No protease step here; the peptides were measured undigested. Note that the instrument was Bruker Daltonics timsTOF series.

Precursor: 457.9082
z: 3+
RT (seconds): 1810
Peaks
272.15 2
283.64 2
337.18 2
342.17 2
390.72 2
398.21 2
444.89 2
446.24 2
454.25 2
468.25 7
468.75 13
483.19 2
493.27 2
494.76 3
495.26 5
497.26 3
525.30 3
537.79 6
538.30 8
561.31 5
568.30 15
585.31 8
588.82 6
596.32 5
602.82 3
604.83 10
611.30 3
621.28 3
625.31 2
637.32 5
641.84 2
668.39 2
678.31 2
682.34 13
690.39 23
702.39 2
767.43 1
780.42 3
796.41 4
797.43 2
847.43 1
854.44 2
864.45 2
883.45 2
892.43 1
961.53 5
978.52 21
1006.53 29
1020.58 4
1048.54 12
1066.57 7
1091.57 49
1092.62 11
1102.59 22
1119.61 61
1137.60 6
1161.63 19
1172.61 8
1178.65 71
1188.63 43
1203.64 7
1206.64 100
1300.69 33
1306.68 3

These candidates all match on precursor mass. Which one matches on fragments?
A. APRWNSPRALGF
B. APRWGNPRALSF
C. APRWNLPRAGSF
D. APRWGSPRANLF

Answer: B
Matched ions (b and y): 4 for A, 9 for B, 5 for C and 4 for D.

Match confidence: 99%
Annotation:
m/z 337.18: y6-NH3++
m/z 468.25: b8++
m/z 493.27: b4-H2O
m/z 494.76: b9-H2O++
m/z 495.26: b9-NH3++
m/z 497.26: int. PRWG
m/z 568.30: b5
m/z 611.30: int. PRWGN
m/z 641.84: y11-H2O++
m/z 682.34: b6
m/z 690.39: y6
m/z 1006.53: b9
m/z 1102.59: b10-NH3
m/z 1119.61: b10
m/z 1178.65: a11
m/z 1188.63: b11-H2O
m/z 1203.64: y10
m/z 1206.64: b11
m/z 1300.69: y11